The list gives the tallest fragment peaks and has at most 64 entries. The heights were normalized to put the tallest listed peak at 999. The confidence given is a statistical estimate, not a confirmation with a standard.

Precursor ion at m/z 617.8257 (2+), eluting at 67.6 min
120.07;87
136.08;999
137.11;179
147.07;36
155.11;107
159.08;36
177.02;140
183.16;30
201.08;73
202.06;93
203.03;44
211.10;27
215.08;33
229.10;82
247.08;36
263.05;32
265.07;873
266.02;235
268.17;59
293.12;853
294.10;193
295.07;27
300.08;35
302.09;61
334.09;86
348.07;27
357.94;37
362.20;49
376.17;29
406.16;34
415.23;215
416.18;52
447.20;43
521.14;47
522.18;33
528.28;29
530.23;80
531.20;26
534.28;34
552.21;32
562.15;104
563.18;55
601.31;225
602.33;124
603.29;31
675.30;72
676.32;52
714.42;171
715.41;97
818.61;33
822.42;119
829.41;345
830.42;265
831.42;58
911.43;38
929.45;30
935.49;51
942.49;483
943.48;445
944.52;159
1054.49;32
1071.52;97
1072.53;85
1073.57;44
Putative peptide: YEIDIADFIK[+8.0142]
Estimated confidence: confident, 99%
Modified residues: a heavy SILAC label on K10
Elemental formula: C52[13C]6H87N9[15N]2O18
Monoisotopic mass: 1233.6373 Da
Precursor error: -0.3 ppm
Explained intensity: 46%
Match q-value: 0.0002
Source protein: Cytosolic neutral trehalase (NTH1, P32356)
Location: 502-511
Organism: Saccharomyces cerevisiae
Residues the ladder does not order: none
Peak annotations:
120.07;87 imm(F)
136.08;999 ?
137.11;179 ?
147.07;36 ?
155.11;107 y1
159.08;36 ?
177.02;140 ?
183.16;30 ?
201.08;73 ?
202.06;93 ?
203.03;44 ?
211.10;27 ?
215.08;33 ?
229.10;82 ?
247.08;36 ?
263.05;32 ?
265.07;873 a2
266.02;235 ?
268.17;59 y2
293.12;853 b2
294.10;193 ?
295.07;27 ?
300.08;35 ?
302.09;61 ?
334.09;86 ?
348.07;27 ?
357.94;37 ?
362.20;49 ?
376.17;29 ?
406.16;34 b3
415.23;215 y3
416.18;52 y3+i
447.20;43 ?
521.14;47 b4
522.18;33 ?
528.28;29 ?
530.23;80 y4
531.20;26 y4+i
534.28;34 ?
552.21;32 ?
562.15;104 ?
563.18;55 ?
601.31;225 y5
602.33;124 ?
603.29;31 ?
675.30;72 ?
676.32;52 ?
714.42;171 y6
715.41;97 y6+i
818.61;33 ?
822.42;119 ?
829.41;345 y7
830.42;265 ?
831.42;58 ?
911.43;38 ?
929.45;30 ?
935.49;51 ?
942.49;483 y8
943.48;445 ?
944.52;159 ?
1054.49;32 y9-NH3
1071.52;97 y9
1072.53;85 ?
1073.57;44 ?

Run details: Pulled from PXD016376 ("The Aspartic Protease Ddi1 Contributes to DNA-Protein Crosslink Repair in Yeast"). The sample under study is from Saccharomyces cerevisiae. The study asks whether the conserved aspartic protease Ddi1 helps repair DNA-protein crosslinks in budding yeast. Chromatin from yeast lacking WSS1 and DDI1, complemented with either wild-type DDI1 or the protease-dead ddi1-D220A and treated with hydroxyurea, was compared by SILAC proteomics. Conditions of this sample: material: chromatin fraction. Proteins were cut into peptides with trypsin. Acquisition: HCD on Orbitrap Fusion. Fragment tolerance: 0.5 m/z.